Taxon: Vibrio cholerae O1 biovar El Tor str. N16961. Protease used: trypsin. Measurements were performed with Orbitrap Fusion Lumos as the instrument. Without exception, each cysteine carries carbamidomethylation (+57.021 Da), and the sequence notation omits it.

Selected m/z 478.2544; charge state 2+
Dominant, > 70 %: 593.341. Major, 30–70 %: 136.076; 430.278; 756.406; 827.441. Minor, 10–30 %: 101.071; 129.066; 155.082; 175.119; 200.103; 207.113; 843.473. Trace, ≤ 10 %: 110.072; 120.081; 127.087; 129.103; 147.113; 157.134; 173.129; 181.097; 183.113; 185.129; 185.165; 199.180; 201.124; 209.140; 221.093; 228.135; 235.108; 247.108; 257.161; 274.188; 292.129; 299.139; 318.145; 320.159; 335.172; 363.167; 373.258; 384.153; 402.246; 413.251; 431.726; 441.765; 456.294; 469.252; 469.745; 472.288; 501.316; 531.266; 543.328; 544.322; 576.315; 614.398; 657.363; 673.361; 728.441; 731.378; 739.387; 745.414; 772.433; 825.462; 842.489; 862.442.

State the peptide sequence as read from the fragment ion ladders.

The precursor m/z of 478.2544 at charge 2+ translates to a neutral mass of 954.494 Da.

The y-ion series, read from the C-terminus, with a start of 19.018 (water plus a proton):
y1 175.119: +156.101 = R
y2 274.188: +99.069 = V
y3 373.258: +99.070 = V
y4 430.278: +57.020 = G
y5 593.341: +163.063 = Y
y6 756.406: +163.065 = Y
y7 827.441: +71.035 = A
Going from the last y ion to the whole peptide (MH+): 128.06 = a gap (could be Q, or A + G, in either order)

Starting from a proton (1.007), the b series reads from the N-terminus:
b(n) 129.066: +128.059 = a gap (could be Q, or A + G, in either order)
b(n) 200.103: +71.037 = A
b(n) 363.167: +163.064 = Y

Together the steps give {128.059}AYYGVVR, with each open stretch written as its mass.

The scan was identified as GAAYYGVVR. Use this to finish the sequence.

The gap of 128.059 is GA, calculated 128.059.
The whole peptide comes to 954.492 Da, against 954.494 measured.

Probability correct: 99%
Annotation: 593.341: y5; 430.278: y4; 756.406: y6; 136.076: imm(Y); 827.441: y7; 200.103: b3; 207.113: internal AY-28; 129.066: b2; 101.071: a2; 175.119: y1; 335.172: a4; 257.161: y2-17; 235.108: internal AY; 274.188: y2; 363.167: b4; 576.315: y5-17; 373.258: y3; 469.252: precursor-18^2; 413.251: y4-17; 469.745: precursor-17^2; 221.093: internal YG; 384.153: internal YYG; 320.159: internal YGV